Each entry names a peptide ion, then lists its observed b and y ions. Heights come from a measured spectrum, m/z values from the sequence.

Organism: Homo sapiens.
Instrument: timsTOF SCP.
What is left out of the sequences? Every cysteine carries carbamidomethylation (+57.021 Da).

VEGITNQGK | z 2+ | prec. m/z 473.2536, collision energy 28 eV
286.140 570 <b3> | 332.193 835 <y3> | 446.236 506 <y4> | 500.271 652 <b5> | 547.283 304 <y5> | 660.367 234 <y6> | 717.389 1000 <y7> | 846.432 374 <y8>

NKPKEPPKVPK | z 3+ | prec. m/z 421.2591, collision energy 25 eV
333.221 716 <y6(2+)> | 340.198 1000 <b3> | 471.329 453 <y4> | 568.382 631 <y5> | 597.336 895 <b5> | 665.434 863 <y6> | 794.477 484 <y7>

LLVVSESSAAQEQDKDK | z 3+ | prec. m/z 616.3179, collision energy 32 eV
326.244 389 <b3> | 390.235 345 <y3> | 425.312 261 <b4> | 505.262 434 <y4> | 560.267 719 <y10(2+)> | 603.784 488 <y11(2+)> | 633.320 700 <y5> | 668.305 350 <y12(2+)>
711.821 384 <y13(2+)> | 761.355 374 <y14(2+)> | 762.363 369 <y6> | 810.889 1000 <y15(2+)> | 890.421 187 <y7> | 961.458 310 <y8> | 1032.496 463 <y9> | 1119.528 217 <y10>

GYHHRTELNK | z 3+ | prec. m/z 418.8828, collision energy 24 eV
248.109 435 <b4(2+)> | 261.156 348 <y2> | 358.151 337 <b3> | 376.683 344 <b6(2+)> | 380.719 483 <y6(2+)> | 441.204 461 <b7(2+)> | 449.249 704 <y7(2+)> | 497.746 139 <b8(2+)>
517.778 892 <y8(2+)> | 554.768 1000 <b9(2+)> | 599.310 296 <y9(2+)> | 604.330 45 <y5> | 651.311 180 <b5> | 752.359 419 <b6> | 881.401 397 <b7>

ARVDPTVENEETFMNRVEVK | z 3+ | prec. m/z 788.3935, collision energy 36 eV
442.241 391 <b4> | 491.751 647 <b9(2+)> | 511.776 1000 <y8(2+)> | 556.273 564 <b10(2+)> | 562.300 795 <y9(2+)> | 626.821 519 <y10(2+)> | 640.341 622 <b6> | 744.436 365 <y6>
812.885 904 <y13(2+)> | 875.477 506 <y7> | 961.470 359 <y16(2+)> | 1068.518 70 <y18(2+)> | 1123.593 64 <y9>

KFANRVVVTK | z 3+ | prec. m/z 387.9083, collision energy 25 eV
248.160 312 <y2> | 276.171 398 <b2> | 309.180 629 <b5(2+)> | 347.229 308 <y3> | 443.777 1000 <y8(2+)> | 446.297 217 <y4> | 508.306 416 <b9(2+)> | 517.311 796 <y9(2+)>
716.420 308 <b6> | 886.547 312 <y8>

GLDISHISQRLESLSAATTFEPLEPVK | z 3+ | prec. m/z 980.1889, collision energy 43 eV
472.277 679 <y4> | 580.814 562 <y10(2+)> | 585.361 606 <y5> | 623.315 1000 <b6> | 682.413 489 <y6> | 736.399 153 <b7> | 775.420 839 <b14(2+)> | 811.456 496 <y7>
818.936 715 <b15(2+)> | 854.455 577 <b16(2+)> | 958.524 299 <y8> | 1059.572 715 <y9> | 1396.727 66 <b26(2+)>

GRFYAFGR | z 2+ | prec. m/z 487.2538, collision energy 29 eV
361.198 619 <b3> | 379.209 676 <y3> | 450.246 743 <y4> | 524.262 752 <b4> | 595.299 743 <b5> | 613.309 800 <y5> | 742.367 667 <b6> | 760.378 1000 <y6>
799.389 495 <b7>

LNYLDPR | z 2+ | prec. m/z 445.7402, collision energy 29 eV
272.172 1000 <y2> | 387.199 241 <y3> | 391.198 110 <b3> | 500.283 414 <y4> | 504.282 217 <b4> | 663.346 477 <y5> | 777.389 488 <y6>

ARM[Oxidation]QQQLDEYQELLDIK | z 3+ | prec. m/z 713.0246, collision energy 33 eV
228.146 713 <b2> | 375.181 399 <b3> | 375.224 562 <y3> | 380.182 230 <b6(2+)> | 436.724 500 <b7(2+)> | 488.308 612 <y4> | 494.237 1000 <b8(2+)> | 503.239 112 <b4>
511.282 444 <y8(2+)> | 558.759 528 <b9(2+)> | 601.392 511 <y5> | 631.298 348 <b5> | 640.290 674 <b10(2+)> | 704.320 579 <b11(2+)> | 730.435 360 <y6> | 759.357 320 <b6>
768.841 596 <b12(2+)> | 825.383 584 <b13(2+)> | 858.493 545 <y7> | 872.441 365 <b7> | 881.947 534 <y14(2+)> | 987.468 399 <b8> | 1021.556 657 <y8> | 1116.510 376 <b9>
1378.710 449 <y11>

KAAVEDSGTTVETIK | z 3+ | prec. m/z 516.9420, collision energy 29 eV
271.176 927 <b3> | 361.245 760 <y3> | 370.245 406 <b4> | 490.287 865 <y4> | 499.287 990 <b5> | 589.356 1000 <y5> | 614.314 698 <b6> | 690.403 500 <y6>
758.368 667 <b8> | 791.451 583 <y7> | 848.472 521 <y8> | 859.416 719 <b9>

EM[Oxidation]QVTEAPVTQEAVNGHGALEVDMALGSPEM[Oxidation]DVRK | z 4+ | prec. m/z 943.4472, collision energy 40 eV
277.085 638 <b2> | 405.144 467 <b3> | 517.309 628 <y4> | 605.260 457 <b5> | 890.440 457 <y7> | 1064.512 1000 <y20(2+)>